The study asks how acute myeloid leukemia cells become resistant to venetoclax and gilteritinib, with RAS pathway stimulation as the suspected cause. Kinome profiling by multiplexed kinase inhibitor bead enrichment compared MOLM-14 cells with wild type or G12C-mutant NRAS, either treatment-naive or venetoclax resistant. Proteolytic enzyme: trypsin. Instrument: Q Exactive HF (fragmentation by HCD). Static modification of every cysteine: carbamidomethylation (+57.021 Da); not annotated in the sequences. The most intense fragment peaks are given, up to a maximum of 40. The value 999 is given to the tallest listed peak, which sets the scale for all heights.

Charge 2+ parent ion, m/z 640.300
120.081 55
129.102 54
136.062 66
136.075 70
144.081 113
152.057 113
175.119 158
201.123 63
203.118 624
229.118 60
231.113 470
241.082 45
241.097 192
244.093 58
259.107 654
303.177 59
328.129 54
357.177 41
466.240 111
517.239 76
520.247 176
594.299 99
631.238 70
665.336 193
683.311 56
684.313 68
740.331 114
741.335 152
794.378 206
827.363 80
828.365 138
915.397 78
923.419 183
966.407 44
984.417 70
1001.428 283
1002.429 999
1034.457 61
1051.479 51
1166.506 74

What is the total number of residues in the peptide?
10 residues long.

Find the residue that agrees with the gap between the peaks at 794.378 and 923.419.
The spacing of 129.041 matches glutamate (E), whose residue mass is 129.043.

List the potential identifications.
LDQEEAQYQR 99%

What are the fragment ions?
136.075 = immonium Y, 175.119 = y1, 201.123 = a2, 229.118 = b2, 303.177 = y2, 357.177 = b3, 466.240 = y3, 517.239 = y8-H2O 2+, 594.299 = y4, 665.336 = y5, 794.378 = y6, 923.419 = y7, 1034.457 = y8-NH3, 1051.479 = y8, 1166.506 = y9